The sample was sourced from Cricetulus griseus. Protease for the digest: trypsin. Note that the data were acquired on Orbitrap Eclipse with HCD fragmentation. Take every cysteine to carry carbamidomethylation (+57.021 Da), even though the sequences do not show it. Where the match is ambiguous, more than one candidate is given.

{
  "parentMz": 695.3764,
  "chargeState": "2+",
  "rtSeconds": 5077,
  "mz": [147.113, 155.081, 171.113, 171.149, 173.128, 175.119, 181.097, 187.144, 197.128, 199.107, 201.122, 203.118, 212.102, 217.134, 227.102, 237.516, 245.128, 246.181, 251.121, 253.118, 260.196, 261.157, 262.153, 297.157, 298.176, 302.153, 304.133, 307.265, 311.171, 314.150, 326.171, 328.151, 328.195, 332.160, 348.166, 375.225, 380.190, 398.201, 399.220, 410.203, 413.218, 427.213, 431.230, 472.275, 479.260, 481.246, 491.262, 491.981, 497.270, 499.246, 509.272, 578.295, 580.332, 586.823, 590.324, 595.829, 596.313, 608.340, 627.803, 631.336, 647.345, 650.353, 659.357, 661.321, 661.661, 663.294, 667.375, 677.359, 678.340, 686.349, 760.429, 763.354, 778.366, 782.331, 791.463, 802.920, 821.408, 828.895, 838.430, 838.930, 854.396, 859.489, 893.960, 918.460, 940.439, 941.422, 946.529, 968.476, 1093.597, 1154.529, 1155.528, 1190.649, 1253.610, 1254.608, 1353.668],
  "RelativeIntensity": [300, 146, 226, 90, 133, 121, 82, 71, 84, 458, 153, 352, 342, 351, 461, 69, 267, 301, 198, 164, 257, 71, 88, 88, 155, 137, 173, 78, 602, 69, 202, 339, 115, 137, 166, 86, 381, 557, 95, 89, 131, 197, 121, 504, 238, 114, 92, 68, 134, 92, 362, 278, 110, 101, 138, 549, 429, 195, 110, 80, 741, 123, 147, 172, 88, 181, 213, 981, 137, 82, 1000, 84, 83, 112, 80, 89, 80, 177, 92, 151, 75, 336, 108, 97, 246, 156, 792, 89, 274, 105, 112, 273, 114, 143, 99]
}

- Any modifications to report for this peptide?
  No, nothing to report.

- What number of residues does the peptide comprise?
  Residue count: 14.

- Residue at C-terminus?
  That is arginine (R).

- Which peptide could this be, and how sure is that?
  AGAPFSVIGNTISR [confident]

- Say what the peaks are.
    175.119 y1
  262.153 y2
  590.324 y5
  647.345 y6
  760.429 y7
  946.529 y9
  1093.597 y10
  1190.649 y11
  595.829 y11^2
  297.157 b4
  586.823 y11-H2O^2
  314.150 internal-PFS-H2O
  332.160 internal-PFS
  431.230 internal-PFSV

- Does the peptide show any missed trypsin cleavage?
  The peptide contains none.